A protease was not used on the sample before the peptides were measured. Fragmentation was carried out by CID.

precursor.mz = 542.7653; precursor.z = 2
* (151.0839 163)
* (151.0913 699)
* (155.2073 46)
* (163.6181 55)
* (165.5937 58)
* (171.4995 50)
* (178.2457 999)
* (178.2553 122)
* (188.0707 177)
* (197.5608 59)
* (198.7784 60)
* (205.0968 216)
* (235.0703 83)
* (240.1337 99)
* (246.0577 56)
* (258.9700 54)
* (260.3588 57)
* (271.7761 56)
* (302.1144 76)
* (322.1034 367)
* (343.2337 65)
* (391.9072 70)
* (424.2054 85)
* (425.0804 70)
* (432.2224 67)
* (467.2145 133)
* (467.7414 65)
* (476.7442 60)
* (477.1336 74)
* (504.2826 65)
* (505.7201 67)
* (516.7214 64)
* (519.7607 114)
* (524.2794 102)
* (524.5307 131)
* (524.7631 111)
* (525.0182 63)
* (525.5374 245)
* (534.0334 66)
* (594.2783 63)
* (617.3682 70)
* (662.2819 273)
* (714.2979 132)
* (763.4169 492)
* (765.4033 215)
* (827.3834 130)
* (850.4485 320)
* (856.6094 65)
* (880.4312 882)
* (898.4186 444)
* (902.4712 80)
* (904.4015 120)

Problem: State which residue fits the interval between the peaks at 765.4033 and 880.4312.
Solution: The gap comes to 115.0279. The residue that fits is aspartate (D), residue mass 115.0269.

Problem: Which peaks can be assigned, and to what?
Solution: 205.0968: y1 +W; 714.2979: y5; 827.3834: y6 +I; 898.4186: y7 +A; 765.4033: b7; 880.4312: b8 +D; 302.1144: y2-H2O; 240.1337: b3-H2O

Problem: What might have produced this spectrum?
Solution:
#1 VSAIAHWDW	almost certain